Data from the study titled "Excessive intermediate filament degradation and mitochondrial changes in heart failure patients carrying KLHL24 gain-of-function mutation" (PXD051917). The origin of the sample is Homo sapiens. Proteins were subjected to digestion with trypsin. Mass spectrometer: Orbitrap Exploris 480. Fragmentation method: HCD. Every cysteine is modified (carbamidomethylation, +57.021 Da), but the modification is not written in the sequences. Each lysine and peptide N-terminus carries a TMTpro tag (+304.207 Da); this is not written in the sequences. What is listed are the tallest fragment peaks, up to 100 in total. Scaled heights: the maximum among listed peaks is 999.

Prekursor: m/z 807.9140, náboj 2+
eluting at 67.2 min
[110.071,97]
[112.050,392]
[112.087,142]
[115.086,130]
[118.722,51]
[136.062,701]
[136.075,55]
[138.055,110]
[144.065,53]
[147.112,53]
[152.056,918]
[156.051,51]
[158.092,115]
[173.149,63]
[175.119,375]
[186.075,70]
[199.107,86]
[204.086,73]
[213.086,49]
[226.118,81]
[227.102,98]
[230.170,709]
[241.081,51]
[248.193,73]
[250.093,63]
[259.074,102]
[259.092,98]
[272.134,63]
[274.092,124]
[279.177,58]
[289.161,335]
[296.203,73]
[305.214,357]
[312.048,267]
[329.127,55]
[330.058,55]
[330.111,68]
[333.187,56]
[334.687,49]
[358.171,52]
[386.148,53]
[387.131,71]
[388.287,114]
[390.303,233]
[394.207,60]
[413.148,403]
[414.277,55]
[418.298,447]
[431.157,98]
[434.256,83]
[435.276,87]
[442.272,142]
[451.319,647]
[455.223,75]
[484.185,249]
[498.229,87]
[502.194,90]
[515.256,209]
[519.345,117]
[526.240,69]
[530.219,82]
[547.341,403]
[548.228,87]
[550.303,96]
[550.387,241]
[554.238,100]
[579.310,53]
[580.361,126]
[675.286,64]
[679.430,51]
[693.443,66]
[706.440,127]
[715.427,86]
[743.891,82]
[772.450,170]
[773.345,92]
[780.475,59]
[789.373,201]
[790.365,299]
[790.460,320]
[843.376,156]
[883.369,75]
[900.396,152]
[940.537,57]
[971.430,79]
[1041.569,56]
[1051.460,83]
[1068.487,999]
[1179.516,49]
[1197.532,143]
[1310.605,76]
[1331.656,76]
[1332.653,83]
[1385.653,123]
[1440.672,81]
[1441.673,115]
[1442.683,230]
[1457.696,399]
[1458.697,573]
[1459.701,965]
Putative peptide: LEPAGPACPEGGR (confidence 0.99)
Chemical formula: C62[13C]7H112N18[15N]2O22S
Explained intensity: 31%
Backbone bonds with an ion: 9 of 12
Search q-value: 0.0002
From protein: Conserved oligomeric Golgi complex subunit 8 (COG8, Q96MW5)
Observed mass: 1613.813 Da
Order not fixed by the main ion series: P6-A7, P9-E10
Labelled peaks:
m/z 112.087: Imm-R-NH3
m/z 158.092: y1-NH3
m/z 175.119: y1
m/z 226.118: internal-PAG
m/z 272.134: y3-NH3
m/z 289.161: y3
m/z 305.214: whole tag
m/z 329.127: internal-PAC
m/z 386.148: internal-GPAC
m/z 387.131: internal-CPE
m/z 390.303: a1
m/z 394.207: internal-PAGPA
m/z 418.298: b1
m/z 498.229: y5-NH3
m/z 515.256: y5
m/z 519.345: a2
m/z 547.341: b2
m/z 554.238: internal-PAGPAC
m/z 675.286: y6
m/z 715.427: b4
m/z 772.450: b5
m/z 843.376: y8
m/z 883.369: y9-NH3
m/z 900.396: y9
m/z 940.537: b7
m/z 971.430: y10
m/z 1051.460: y11-NH3
m/z 1068.487: y11
m/z 1179.516: y12-H2O
m/z 1197.532: y12